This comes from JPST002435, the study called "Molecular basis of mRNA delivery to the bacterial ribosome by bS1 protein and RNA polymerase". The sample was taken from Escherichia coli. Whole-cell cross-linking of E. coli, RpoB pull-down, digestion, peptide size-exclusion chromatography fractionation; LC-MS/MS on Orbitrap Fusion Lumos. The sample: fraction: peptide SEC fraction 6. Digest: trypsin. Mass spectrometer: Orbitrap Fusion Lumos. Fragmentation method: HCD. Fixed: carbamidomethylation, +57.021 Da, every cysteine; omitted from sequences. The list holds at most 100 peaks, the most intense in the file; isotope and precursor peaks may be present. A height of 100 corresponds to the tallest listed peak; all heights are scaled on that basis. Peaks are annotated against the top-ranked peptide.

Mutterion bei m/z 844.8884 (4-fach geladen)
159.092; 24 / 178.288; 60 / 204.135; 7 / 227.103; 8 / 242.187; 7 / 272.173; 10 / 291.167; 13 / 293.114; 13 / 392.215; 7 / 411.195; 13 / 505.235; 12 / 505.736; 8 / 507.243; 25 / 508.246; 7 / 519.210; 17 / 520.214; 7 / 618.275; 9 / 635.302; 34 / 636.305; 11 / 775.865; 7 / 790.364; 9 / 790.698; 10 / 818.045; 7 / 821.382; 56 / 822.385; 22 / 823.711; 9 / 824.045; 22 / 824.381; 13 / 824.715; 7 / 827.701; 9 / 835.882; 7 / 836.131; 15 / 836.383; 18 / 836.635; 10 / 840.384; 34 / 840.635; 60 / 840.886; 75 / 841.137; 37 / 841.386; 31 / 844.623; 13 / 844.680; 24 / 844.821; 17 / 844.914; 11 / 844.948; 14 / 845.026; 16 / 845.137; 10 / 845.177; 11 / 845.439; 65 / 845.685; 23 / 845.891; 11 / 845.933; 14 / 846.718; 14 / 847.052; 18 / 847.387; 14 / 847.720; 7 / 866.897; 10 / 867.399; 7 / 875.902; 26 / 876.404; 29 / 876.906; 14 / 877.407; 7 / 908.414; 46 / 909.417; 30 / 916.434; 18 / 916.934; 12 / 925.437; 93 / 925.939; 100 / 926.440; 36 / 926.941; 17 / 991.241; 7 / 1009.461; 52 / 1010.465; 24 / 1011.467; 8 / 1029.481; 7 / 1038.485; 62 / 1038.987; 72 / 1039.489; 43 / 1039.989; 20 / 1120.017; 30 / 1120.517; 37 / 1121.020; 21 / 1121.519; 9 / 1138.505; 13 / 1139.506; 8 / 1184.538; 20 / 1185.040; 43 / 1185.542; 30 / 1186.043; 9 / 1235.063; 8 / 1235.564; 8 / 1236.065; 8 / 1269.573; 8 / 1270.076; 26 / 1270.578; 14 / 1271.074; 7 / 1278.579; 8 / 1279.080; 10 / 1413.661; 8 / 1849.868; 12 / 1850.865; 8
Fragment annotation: 204.135: y2 +GK; 291.167: y3 +S; 392.215: y4 +T; 507.243: y5 +D; 635.302: y6 +Q; 821.382: y7 +W; 411.195: y7²⁺; 908.414: y8 +S; 1009.461: y9 +T; 505.235: y9²⁺; 1138.505: y10 +E; 1413.661: b12; 775.865: b13²⁺ +H; 840.384: b14²⁺ +E; 875.902: b15²⁺ +A; 1849.868: b16 +V; 925.437: b16²⁺; 1038.485: b18²⁺ +PE; 1120.017: b19²⁺ +Y; 1184.538: b20²⁺ +E; 1235.063: b21²⁺ +T; 823.711: b21³⁺; 1278.579: b22²⁺ +S; 618.275: y6-NH3; 866.897: b15-H2O²⁺; 916.434: b16-H2O²⁺; 1029.481: b18-H2O²⁺; 1269.573: b22-H2O²⁺; 840.635: p-NH3⁴⁺; 227.103: int(PE); 293.114: int(EY); 519.210: int(PEYE); 159.092: W immonium; 505.736: y9²⁺ M+1; 508.246: y5 M+1; 520.214: int(PEYE) M+1; 636.305: y6 M+1; 822.385: y7 M+1; 824.045: b21³⁺ M+1; 824.381: b21³⁺ M+2; 824.715: b21³⁺ M+3; 840.886: p-NH3⁴⁺ M+1; 841.137: p-NH3⁴⁺ M+2; 841.386: p-NH3⁴⁺ M+3; 867.399: b15-H2O²⁺ M+1; 876.404: b15²⁺ M+1; 876.906: b15²⁺ M+2; 877.407: b15²⁺ M+3; 909.417: y8 M+1; 916.934: b16-H2O²⁺ M+1; 925.939: b16²⁺ M+1; 926.440: b16²⁺ M+2; 926.941: b16²⁺ M+3; 1010.465: y9 M+1; 1011.467: y9 M+2; 1038.987: b18²⁺ M+1; 1039.489: b18²⁺ M+2; 1039.989: b18²⁺ M+3; 1120.517: b19²⁺ M+1; 1121.020: b19²⁺ M+2; 1121.519: b19²⁺ M+3; 1139.506: y10 M+1; 1185.040: b20²⁺ M+1; 1185.542: b20²⁺ M+2; 1186.043: b20²⁺ M+3; 1235.564: b21²⁺ M+1; 1236.065: b21²⁺ M+2; 1279.080: b22²⁺ M+1; 1850.865: b16 M+1
First choice: ETLLEHYSPDEVHEAVPEYETSWQDTSGK
Conf.: almost certain
PTMs: none
Molecular formula: C148H214N36O55
Precursor error: +5.6 ppm
Matched intensity: 77%
Cleavages seen: 15 of 28
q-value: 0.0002
Source protein: Type I restriction enzyme EcoKI endonuclease subunit (hsdR, P08956)
Location: 341-369
Precursor neutral mass: 3375.524 Da
Stretches of unproven order: E1-V12, P17-E18, G28-K29